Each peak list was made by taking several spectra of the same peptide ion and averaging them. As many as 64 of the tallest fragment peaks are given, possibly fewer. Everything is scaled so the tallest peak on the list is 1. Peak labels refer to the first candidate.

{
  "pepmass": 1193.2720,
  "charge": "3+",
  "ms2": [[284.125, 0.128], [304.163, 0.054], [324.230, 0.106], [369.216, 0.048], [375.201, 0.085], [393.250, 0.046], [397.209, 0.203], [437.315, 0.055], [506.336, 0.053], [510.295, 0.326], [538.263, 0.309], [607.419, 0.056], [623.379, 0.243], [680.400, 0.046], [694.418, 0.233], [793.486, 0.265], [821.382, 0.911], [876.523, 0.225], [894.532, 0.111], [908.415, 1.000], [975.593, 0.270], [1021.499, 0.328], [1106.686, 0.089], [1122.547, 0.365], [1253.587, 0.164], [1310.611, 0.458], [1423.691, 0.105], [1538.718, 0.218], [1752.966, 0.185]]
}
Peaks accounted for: 304.163 y2, 375.201 y3, 538.263 y4, 821.382 y7, 908.415 y8, 1021.499 y9, 1122.547 y10, 1253.587 y11, 1310.611 y12, 1423.691 y13, 1538.718 y14, 284.125 b3, 397.209 b4, 510.295 b5, 623.379 b6, 694.418 b7, 793.486 b8, 894.532 b9, 1106.686 b11, 876.523 b9-18, 975.593 b10-18, 369.216 a4, 324.230 internal PLL, 437.315 internal PLLI, 607.419 internal PLLIAV
Interpretation: DAPLLIAVTVLTSMEASDLVDLGMTLSPADYAER, probability 99%
Modifications: none; Monoisotopic mass: 3576.7943 Da; Cleavages seen: 19 of 33; Taxon: Escherichia coli; Order not fixed by the main ion series: D1-P3, V10-L11, T12-V20, P28-D30, E33-R34

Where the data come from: Organism(s): Escherichia coli. Which fragmentation method? HCD.